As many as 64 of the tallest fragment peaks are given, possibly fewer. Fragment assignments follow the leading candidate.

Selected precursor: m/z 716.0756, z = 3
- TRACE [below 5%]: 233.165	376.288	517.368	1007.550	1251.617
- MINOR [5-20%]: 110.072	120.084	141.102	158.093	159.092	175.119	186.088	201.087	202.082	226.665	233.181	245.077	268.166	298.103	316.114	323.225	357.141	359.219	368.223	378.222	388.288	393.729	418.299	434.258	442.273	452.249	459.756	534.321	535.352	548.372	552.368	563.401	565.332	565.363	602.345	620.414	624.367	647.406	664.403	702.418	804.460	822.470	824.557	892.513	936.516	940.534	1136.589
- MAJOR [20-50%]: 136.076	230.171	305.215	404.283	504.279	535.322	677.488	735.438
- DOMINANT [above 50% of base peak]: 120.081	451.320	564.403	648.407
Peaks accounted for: 451.320 y1, 564.403 y2, 677.488 y3, 824.557 y4, 404.283 b1, 535.322 b2, 648.407 b3, 735.438 b4, 822.470 b5, 936.516 b6, 1007.550 b7, 1136.589 b8, 1251.617 b9, 804.460 b5-H2O, 376.288 a1, 620.414 a3, 158.093 internal NA-CO, 186.088 internal NA, 201.087 internal AE, 202.082 internal SN, 245.077 internal ED, 298.103 internal AED-H2O, 316.114 internal AED, 120.081 imm. F, 305.215 tag ion
Top candidate: (+304.21)-VMISSNAEDAFLIK(+304.21) - 0.99
Elemental formula: C84[13C]14H162N18[15N]4O28S
Precursor error: +2.3 ppm
Share of listed intensity explained: 64%
Bond coverage: 13 of 13
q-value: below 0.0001
Residues whose order the peaks leave open: none

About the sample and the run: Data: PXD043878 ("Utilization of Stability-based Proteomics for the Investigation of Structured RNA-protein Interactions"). The sample derives from Homo sapiens. The protease here was trypsin. Note that the data were acquired on Orbitrap Exploris 480 with HCD fragmentation.